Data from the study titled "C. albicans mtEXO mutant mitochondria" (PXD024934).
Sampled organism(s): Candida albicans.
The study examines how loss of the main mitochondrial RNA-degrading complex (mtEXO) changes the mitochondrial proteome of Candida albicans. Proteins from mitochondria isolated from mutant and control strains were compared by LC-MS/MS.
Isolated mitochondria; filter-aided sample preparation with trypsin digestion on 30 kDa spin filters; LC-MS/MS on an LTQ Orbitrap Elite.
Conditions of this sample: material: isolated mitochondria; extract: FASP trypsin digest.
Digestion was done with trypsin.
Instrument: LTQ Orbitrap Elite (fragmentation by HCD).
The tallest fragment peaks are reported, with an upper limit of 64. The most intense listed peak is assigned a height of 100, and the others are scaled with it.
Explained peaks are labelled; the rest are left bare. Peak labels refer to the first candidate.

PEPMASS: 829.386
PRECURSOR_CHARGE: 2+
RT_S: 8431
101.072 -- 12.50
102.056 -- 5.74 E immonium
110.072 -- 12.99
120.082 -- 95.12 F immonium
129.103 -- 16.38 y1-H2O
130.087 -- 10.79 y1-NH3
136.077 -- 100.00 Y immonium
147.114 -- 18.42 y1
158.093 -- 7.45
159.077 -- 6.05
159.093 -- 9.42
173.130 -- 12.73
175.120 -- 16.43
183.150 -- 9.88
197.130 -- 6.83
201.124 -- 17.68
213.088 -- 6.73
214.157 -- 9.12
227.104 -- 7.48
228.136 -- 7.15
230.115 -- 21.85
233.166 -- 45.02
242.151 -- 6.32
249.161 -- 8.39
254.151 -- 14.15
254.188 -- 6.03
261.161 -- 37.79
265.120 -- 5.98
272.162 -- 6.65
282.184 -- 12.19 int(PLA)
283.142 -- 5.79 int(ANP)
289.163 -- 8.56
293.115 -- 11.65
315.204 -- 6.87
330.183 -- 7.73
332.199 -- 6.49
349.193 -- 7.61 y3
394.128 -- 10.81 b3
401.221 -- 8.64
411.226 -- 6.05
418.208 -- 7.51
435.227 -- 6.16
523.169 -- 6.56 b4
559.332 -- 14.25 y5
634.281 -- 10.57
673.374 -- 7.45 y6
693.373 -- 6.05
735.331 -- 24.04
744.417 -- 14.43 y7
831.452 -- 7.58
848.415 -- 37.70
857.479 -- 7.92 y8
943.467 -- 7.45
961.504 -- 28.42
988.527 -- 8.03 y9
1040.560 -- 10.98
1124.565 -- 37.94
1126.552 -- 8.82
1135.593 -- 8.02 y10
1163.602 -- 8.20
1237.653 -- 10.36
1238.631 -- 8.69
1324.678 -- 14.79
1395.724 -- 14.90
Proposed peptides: {"DDYEFMIANPLAMK": "confident, 99%"}
Share of listed intensity explained: 37% | Protein: Selenoprotein O (CAALFM_C110730WA, A0A1D8PF26) | Location: 70-83 | Organism: Candida albicans | Precursor neutral mass: 1656.757 Da
Probable co-eluting peptide: FLASLYILTSEEGGR (2+), giving y1 175.120, b2 261.161, y3 289.163, b3 332.199, y4 418.208, y6 634.281, y7 735.331, y8 848.415, y9 961.504, y10 1124.565, y11 1237.653, y12 1324.678, y13 1395.724